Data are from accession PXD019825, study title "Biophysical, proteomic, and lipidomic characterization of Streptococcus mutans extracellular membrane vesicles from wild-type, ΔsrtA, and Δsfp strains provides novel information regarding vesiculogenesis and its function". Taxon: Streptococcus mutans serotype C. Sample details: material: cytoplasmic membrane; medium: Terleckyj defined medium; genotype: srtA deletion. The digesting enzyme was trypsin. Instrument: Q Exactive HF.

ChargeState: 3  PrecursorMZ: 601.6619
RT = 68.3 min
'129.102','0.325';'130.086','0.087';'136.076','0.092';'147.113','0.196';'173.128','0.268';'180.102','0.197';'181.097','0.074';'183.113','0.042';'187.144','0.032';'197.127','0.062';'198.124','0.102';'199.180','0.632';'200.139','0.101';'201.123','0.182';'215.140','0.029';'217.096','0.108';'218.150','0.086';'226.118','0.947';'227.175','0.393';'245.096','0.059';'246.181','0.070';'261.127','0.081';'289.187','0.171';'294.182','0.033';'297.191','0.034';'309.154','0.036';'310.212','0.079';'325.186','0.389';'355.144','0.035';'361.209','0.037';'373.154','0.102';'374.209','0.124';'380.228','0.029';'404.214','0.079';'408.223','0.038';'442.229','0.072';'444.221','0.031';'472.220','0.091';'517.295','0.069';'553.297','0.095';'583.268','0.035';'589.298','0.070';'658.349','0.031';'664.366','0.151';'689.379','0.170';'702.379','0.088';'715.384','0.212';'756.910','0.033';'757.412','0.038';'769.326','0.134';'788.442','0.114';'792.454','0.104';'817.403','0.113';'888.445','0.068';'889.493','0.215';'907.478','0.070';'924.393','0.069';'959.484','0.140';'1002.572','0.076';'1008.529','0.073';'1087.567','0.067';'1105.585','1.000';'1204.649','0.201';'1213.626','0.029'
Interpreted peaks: 147.113 (y1); 218.150 (y2); 289.187 (y3); 404.214 (y4); 517.295 (y5); 664.366 (y6); 792.454 (y7); 907.478 (y8); 1008.529 (y9); 1105.585 (y10); 553.297 (y10 2+); 1204.649 (y11); 715.384 (y13 2+); 227.175 (b2); 374.209 (b3); 129.102 (y1-H2O); 130.086 (y1-NH3); 200.139 (y2-H2O); 201.123 (y2-NH3); 1087.567 (y10-H2O); 658.349 (y12-NH3 2+); 310.212 (b3-CH4SO); 199.180 (a2); 197.127 (int. VP); 198.124 (int. PQ-CO); 226.118 (int. PQ); 245.096 (int. M(+15.99)P); 261.127 (int. LM(+15.99)); 325.186 (int. PQV); 373.154 (int. M(+15.99)PQ); 442.229 (int. PTDK); 472.220 (int. M(+15.99)PQV); 589.298 (int. PTDKF); 702.379 (int. PTDKFI)
Candidates, best first: {"LLM(+15.99)PQVPTDKFIDAAK": "near certain"}
Modifications: oxidation on M3
Bond coverage: 13 of 15
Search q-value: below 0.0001
Source protein: Branched-chain-amino-acid aminotransferase (IGS65_002285, A0AAX1K3V3)
Organism: Streptococcus mutans